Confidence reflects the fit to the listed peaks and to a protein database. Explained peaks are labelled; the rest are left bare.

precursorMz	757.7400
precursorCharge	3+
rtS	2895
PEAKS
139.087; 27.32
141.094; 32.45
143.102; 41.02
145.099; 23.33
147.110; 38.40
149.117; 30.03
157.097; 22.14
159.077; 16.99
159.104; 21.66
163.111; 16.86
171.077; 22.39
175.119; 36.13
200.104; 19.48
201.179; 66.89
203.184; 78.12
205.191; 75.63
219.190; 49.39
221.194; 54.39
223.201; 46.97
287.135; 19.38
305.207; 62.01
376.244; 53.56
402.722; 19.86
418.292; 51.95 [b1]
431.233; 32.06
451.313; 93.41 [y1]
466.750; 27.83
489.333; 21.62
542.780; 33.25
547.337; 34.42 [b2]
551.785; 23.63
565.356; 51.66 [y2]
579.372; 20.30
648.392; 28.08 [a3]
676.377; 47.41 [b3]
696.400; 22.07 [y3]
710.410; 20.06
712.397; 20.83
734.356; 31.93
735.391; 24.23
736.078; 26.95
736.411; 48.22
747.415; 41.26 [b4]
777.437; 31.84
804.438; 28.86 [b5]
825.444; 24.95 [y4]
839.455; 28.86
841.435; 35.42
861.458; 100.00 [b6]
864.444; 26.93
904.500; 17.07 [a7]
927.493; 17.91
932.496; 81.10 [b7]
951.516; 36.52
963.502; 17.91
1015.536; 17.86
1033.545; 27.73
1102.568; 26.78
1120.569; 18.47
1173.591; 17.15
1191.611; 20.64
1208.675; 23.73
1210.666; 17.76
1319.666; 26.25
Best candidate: (+304.21)-LEEAGGASSVQIEMNK(+304.21) [99%]
Modified residues: an iTRAQ 8-plex tag on the N-terminus and an iTRAQ 8-plex tag on K16
Chemical formula: C82[13C]14H163N25[15N]2O33S
Theoretical neutral mass: 2270.2038 Da
Cleavages seen: 11 of 15
Protein's organism: Sus scrofa
Stretches of unproven order: S8-I12

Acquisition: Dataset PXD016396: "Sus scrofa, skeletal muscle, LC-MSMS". Source species: Sus scrofa domesticus. The sample: run type: fraction series; strain: Duroc x Landrace x Large White crossbred; material: longissimus dorsi skeletal muscle; multiplexed diets: control (1.31% lysine), lysine deficiency (0.83% lysine), lysine rescue, pooled reference; fraction: 10. The protein sample was treated with trypsin for digestion. Spectra were recorded on Orbitrap Fusion using HCD fragmentation.